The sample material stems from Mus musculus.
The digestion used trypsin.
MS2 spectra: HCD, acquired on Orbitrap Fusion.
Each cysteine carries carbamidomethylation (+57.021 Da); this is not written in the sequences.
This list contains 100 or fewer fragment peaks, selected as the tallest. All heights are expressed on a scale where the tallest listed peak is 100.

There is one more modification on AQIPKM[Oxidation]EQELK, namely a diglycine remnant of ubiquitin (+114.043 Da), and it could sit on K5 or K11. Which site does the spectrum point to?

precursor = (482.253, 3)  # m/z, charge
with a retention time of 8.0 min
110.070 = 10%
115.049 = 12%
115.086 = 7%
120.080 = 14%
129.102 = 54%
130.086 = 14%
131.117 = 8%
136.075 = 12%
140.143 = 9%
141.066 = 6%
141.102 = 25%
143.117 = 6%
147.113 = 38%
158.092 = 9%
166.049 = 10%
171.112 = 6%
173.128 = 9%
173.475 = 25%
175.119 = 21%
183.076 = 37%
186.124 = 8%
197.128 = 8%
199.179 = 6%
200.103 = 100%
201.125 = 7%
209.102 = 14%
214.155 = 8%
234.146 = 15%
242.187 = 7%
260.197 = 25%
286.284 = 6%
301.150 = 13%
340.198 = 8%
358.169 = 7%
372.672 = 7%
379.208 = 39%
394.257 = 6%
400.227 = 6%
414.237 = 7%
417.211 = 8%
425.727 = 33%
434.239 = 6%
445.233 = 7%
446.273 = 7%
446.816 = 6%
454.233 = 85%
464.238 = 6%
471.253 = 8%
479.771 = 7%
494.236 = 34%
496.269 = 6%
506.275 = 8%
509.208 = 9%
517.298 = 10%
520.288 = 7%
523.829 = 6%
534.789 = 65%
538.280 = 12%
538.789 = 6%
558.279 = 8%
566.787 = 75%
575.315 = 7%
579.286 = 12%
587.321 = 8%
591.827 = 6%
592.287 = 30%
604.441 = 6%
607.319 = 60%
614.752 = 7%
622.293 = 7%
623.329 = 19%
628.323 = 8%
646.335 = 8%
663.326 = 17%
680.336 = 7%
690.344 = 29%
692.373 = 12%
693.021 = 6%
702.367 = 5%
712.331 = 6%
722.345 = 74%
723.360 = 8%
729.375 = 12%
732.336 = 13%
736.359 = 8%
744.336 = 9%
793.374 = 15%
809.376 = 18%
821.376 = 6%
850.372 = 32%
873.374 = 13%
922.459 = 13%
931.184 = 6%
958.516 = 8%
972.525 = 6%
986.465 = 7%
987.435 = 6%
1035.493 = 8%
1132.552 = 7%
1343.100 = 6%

The modification is assigned to K5: AQIPK[GG]M[Oxidation]EQELK. It is K5, and not K11, that fits y1 at 147.113, y2 at 260.197 and y6 at 793.374.

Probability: 0.99
Assignments: y1-H2O at 129.102; y1-NH3 at 130.086; y1 at 147.113; b2-NH3 at 183.076; b2 at 200.103; y2-H2O at 242.187; y2 at 260.197; y4 at 517.298; y8-CH4SO 2+ at 534.789; y8-NH3 2+ at 558.279; y8 2+ at 566.787; y9 2+ at 623.329; y5-H2O at 628.323; y5 at 646.335; y6-CH4SO at 729.375; internal PK[GG]M[Oxidation]EQ at 744.336; y6 at 793.374; internal PK[GG]M[Oxidation]EQE at 873.374